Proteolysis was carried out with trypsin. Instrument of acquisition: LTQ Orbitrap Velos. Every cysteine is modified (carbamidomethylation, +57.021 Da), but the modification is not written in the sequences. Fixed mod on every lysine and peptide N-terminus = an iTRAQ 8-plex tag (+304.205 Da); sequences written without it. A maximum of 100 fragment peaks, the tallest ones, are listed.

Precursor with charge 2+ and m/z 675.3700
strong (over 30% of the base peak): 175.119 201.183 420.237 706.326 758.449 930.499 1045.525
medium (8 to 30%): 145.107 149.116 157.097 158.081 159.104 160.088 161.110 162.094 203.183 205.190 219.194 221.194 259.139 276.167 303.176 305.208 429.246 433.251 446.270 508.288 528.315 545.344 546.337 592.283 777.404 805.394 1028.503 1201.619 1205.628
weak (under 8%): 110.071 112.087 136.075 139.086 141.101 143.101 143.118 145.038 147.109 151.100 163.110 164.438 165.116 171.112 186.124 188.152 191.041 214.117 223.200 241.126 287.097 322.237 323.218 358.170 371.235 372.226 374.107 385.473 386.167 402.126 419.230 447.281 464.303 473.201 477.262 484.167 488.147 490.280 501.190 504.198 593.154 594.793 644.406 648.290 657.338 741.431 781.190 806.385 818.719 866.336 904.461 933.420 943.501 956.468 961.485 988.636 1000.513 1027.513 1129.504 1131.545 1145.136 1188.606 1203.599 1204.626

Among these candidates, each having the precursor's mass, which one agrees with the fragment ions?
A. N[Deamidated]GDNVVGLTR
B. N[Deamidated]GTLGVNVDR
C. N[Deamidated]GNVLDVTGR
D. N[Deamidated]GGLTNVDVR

A
A count of matched b and y ions gives 14 for A, 4 for B, 4 for C and 4 for D.

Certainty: very high, 99%
Fragment annotation:
Imm-R-NH3: 112.087
y1: 175.119
y2-NH3: 259.139
y2: 276.167
int(GDN): 287.097
y3-H2O: 371.235
y3-NH3: 372.226
int(GDNV): 386.167
b1: 420.237
y4-NH3: 429.246
y4: 446.270
b2: 477.262
y5-NH3: 528.315
y5: 545.344
b3: 592.283
y6: 644.406
b4: 706.326
y7-NH3: 741.431
y7: 758.449
a5: 777.404
b5: 805.394
b6: 904.461
y9: 930.499
b7: 961.485